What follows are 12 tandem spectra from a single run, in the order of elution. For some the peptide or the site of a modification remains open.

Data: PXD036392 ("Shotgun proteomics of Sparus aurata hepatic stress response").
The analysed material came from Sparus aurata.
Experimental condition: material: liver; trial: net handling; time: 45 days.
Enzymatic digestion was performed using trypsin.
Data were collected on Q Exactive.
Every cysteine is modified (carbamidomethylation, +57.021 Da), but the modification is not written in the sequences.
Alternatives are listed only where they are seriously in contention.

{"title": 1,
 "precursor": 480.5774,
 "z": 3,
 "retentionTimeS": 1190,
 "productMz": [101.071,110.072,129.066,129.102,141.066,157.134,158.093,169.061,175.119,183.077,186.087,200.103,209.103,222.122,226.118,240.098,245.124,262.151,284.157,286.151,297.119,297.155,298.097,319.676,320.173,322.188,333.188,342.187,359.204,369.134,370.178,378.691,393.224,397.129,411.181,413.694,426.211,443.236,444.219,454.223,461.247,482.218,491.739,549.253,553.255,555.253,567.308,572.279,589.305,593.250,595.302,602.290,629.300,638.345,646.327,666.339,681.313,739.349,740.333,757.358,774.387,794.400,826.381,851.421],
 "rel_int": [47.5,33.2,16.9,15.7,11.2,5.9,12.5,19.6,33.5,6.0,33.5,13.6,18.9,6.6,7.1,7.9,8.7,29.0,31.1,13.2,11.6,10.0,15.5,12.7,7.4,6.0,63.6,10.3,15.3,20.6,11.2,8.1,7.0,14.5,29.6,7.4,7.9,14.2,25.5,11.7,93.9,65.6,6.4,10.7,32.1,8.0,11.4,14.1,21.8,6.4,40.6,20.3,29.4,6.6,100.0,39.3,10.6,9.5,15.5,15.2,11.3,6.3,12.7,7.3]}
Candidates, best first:
  ICHALAQGQQASR 99%
Theoretical neutral mass: 1438.7099 Da; Cleavages seen: 10 of 12; Measured neutral mass: 1438.710 Da
Matched peaks: 101.07 -> imm(Q), 110.07 -> imm(H), 158.09 -> y1-17, 175.12 -> y1, 186.09 -> internal-QG, 200.10 -> internal-AQ, 209.10 -> internal-HA, 222.12 -> y4-18^2, 245.12 -> y2-17, 262.15 -> y2, 286.15 -> y5-18^2, 298.10 -> internal-CH, 322.19 -> internal-HAL, 333.19 -> y3, 369.13 -> internal-CHA, 378.69 -> y7-18^2, 393.22 -> internal-HALA, 411.18 -> b3, 426.21 -> b8^2, 443.24 -> y4-18, 444.22 -> y4-17, 454.22 -> a4, 461.25 -> y4, 482.22 -> b4, 567.31 -> a5, 572.28 -> y5-17, 589.31 -> y5, 595.30 -> b5, 629.30 -> y6-17, 638.35 -> a6, 646.33 -> y6, 666.34 -> b6, 757.36 -> y7-17, 774.39 -> y7, 794.40 -> b7, 851.42 -> b8

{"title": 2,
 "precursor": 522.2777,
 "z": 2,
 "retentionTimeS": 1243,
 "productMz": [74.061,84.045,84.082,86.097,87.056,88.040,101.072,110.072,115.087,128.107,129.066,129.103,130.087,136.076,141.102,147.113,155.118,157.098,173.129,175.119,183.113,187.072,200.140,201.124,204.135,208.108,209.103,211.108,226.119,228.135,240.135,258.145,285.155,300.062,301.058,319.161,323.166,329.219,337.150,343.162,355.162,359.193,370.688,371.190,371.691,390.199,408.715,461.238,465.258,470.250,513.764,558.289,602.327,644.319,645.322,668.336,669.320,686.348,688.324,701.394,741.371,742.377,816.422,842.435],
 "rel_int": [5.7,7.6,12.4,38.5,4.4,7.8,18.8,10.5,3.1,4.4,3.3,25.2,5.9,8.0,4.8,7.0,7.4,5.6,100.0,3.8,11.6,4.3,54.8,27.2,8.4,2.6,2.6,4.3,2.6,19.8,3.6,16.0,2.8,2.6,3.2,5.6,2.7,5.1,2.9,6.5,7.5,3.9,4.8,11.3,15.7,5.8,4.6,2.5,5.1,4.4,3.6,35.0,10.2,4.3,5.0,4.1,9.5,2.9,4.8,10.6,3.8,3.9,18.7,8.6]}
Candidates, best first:
  NLDVSRPDK 99%
Theoretical neutral mass: 1042.5407 Da; Cleavages seen: 6 of 8; Measured neutral mass: 1042.541 Da
Matched peaks: 84.08 -> imm(K-17), 86.10 -> imm(L/I), 87.06 -> a1, 88.04 -> imm(D), 129.10 -> y1-18, 130.09 -> y1-17, 147.11 -> y1, 200.14 -> a2, 211.11 -> b2-17, 228.14 -> b2, 343.16 -> b3, 359.19 -> y3, 408.72 -> y7^2, 465.26 -> y8^2, 513.76 -> precursor-17^2, 602.33 -> y5, 668.34 -> b6-17, 701.39 -> y6, 816.42 -> y7
Probable co-eluting peptide: TVGVQPAADGK/2 at m/z 521.78, with 201.12 -> b2, 204.14 -> y2, 258.15 -> b3, 319.16 -> y3, 390.20 -> y4, 461.24 -> y5, 558.29 -> y6, 686.35 -> y7, 842.44 -> y9

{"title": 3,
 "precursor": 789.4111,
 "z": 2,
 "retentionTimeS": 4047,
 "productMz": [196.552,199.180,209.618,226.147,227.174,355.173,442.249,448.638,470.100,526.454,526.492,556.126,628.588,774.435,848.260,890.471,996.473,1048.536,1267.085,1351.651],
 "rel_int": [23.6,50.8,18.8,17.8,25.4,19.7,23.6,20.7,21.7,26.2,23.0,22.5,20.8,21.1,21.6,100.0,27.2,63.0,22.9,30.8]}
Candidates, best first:
  LLSSEGTPVQVYER 60%
Measured neutral mass: 1576.808 Da
Matched peaks: 199.18 -> a2, 227.17 -> b2, 890.47 -> y7, 1048.54 -> y9, 1351.65 -> y12

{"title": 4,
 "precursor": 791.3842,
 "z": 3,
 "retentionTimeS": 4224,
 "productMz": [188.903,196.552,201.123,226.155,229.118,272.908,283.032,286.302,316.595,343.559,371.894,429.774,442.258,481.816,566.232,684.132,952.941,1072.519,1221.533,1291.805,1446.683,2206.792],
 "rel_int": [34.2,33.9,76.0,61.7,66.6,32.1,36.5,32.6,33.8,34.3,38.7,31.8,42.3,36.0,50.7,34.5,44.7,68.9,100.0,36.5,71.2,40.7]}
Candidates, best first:
  VEAGINDLNPKPENMAISCGSR 60%
Measured neutral mass: 2371.131 Da
Matched peaks: 201.12 -> a2, 226.16 -> internal-PK, 229.12 -> b2, 566.23 -> y5, 1072.52 -> y20^2, 1221.53 -> y11, 1446.68 -> y13

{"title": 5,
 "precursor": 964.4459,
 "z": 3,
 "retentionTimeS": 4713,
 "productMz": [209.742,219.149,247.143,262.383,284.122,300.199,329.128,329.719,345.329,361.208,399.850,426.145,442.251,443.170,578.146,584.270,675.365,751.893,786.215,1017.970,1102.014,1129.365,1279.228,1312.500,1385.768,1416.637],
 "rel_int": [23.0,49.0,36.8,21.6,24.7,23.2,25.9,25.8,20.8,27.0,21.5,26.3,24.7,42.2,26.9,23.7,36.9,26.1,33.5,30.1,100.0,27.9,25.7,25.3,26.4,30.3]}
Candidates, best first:
  VFPACNPATGEQICEVQEADKADVDK 60%
Measured neutral mass: 2890.316 Da
Matched peaks: 219.15 -> a2, 247.14 -> b2, 329.13 -> internal-PAC, 361.21 -> y3, 443.17 -> internal-PACN, 584.27 -> internal-PATGEQ, 675.37 -> y6, 1017.97 -> y18^2, 1102.01 -> y20^2

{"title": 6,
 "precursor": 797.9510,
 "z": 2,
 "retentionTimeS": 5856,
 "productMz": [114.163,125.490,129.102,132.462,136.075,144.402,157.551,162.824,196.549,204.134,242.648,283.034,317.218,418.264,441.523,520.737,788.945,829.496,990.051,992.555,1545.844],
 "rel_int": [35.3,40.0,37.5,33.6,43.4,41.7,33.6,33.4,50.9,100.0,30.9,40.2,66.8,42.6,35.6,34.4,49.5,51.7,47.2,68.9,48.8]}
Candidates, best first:
  LRELFGLYGQTIGK 90%
Theoretical neutral mass: 1593.8879 Da; Cleavages seen: 5 of 13; Measured neutral mass: 1593.887 Da
Matched peaks: 129.10 -> y1-18, 136.08 -> imm(Y), 204.13 -> y2, 317.22 -> y3, 418.26 -> y4, 788.95 -> precursor-18^2, 829.50 -> b7, 992.56 -> b8

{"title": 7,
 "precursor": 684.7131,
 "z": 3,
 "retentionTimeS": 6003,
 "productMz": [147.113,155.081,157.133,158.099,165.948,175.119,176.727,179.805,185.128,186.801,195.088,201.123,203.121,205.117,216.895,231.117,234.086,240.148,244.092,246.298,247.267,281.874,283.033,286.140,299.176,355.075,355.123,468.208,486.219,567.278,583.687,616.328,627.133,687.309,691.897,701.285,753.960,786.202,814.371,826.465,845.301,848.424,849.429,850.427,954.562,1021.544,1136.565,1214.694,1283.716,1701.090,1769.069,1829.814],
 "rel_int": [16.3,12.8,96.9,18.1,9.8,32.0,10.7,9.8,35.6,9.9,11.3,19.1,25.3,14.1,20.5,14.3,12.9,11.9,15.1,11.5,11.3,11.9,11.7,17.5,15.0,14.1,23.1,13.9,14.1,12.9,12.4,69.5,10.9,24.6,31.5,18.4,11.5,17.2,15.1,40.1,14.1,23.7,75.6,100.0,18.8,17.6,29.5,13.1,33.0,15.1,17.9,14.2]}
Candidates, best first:
  AIEDQLVTDIKPIPGSIDK 90%
Theoretical neutral mass: 2051.1150 Da; Cleavages seen: 7 of 18; Measured neutral mass: 2051.117 Da
Matched peaks: 147.11 -> y1, 157.13 -> a2, 185.13 -> b2, 486.22 -> internal-IEDQ, 616.33 -> y6, 691.90 -> y13^2, 826.47 -> y8, 954.56 -> y9, 1283.72 -> y12

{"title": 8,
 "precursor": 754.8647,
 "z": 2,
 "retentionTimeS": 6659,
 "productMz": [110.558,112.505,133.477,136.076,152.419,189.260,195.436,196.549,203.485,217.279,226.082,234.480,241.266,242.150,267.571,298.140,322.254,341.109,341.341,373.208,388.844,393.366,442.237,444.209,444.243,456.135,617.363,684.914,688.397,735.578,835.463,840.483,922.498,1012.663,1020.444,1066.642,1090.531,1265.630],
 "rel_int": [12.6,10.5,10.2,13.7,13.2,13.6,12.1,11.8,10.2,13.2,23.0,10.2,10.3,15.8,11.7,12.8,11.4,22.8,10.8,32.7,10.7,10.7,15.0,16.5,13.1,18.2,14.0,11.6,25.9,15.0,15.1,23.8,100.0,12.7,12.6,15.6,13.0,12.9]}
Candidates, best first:
  ENDDISFATLVER 90%
Theoretical neutral mass: 1507.7155 Da; Cleavages seen: 5 of 12; Measured neutral mass: 1507.715 Da
Matched peaks: 226.08 -> b2-18, 341.11 -> b3-18, 456.14 -> b4-18, 617.36 -> y5, 688.40 -> y6, 835.46 -> y7, 922.50 -> y8, 1265.63 -> y11
Probable co-eluting peptide: SDIQLLSPVLAPEK/2 at m/z 755.43, with 373.21 -> y3, 444.21 -> b4, 444.24 -> y4, 840.48 -> y8, 1066.64 -> y10

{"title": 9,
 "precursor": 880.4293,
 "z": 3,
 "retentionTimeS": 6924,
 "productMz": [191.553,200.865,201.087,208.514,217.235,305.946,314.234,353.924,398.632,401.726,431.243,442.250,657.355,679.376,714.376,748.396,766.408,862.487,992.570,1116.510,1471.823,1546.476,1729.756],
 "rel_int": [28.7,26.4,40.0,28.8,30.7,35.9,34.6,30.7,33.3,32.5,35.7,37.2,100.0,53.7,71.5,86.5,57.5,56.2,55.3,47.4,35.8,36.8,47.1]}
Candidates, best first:
  HTVEVLSLLSDEAETDDAGPGENLK 90%
Theoretical neutral mass: 2638.2610 Da; Cleavages seen: 6 of 24; Measured neutral mass: 2638.266 Da
Matched peaks: 201.09 -> internal-EA, 431.24 -> b8-18^2, 657.36 -> y6, 679.38 -> b6, 714.38 -> y7, 748.40 -> b7-18, 766.41 -> b7, 992.57 -> b9, 1116.51 -> y11

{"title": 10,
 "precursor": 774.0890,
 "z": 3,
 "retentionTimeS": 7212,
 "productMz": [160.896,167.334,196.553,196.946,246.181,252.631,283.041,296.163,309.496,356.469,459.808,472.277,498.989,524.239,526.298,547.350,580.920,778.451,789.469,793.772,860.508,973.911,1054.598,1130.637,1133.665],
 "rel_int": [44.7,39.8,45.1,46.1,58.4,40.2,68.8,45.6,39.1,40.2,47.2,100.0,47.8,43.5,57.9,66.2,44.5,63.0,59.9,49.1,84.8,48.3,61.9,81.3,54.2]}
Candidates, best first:
  LANQVIYYPQGNVAELSITVK 90%
Theoretical neutral mass: 2319.2474 Da; Cleavages seen: 6 of 20; Measured neutral mass: 2319.245 Da
Matched peaks: 246.18 -> y2, 526.30 -> b5, 547.35 -> y5, 789.47 -> y7, 860.51 -> y8, 1130.64 -> y11

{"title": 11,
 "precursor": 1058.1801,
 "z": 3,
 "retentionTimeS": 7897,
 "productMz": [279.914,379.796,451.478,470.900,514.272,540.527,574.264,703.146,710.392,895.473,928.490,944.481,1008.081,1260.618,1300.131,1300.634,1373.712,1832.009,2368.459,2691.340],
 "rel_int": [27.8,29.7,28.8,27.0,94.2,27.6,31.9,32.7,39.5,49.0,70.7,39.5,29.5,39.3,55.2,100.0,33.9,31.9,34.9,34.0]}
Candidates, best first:
  VCSLNPSTTLGMYFEVVNQHNAPVPQGGR 60%
Measured neutral mass: 3171.518 Da
Matched peaks: 514.27 -> y5, 574.26 -> b5, 710.39 -> y7, 895.47 -> y9, 1300.13 -> y24^2, 1300.63 -> y24^2 13C, 1373.71 -> y13

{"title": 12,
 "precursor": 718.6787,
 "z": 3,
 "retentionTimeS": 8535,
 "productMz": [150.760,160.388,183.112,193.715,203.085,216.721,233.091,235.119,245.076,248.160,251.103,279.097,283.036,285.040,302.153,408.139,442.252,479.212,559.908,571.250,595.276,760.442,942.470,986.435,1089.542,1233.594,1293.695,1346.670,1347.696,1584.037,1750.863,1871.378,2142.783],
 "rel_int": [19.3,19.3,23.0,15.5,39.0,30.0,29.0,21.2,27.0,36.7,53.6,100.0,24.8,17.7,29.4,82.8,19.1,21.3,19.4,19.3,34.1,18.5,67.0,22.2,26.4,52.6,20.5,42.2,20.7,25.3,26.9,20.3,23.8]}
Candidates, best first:
  YDEVMAVLGSFPHITMDTK 90%
Theoretical neutral mass: 2153.0173 Da; Cleavages seen: 8 of 18; Measured neutral mass: 2153.014 Da
Matched peaks: 203.09 -> internal-MA, 235.12 -> internal-PH, 245.08 -> internal-DE, 248.16 -> y2, 251.10 -> a2, 279.10 -> b2, 302.15 -> internal-VMA, 408.14 -> b3, 595.28 -> y5, 942.47 -> y8, 1089.54 -> y9, 1233.59 -> y11, 1346.67 -> y12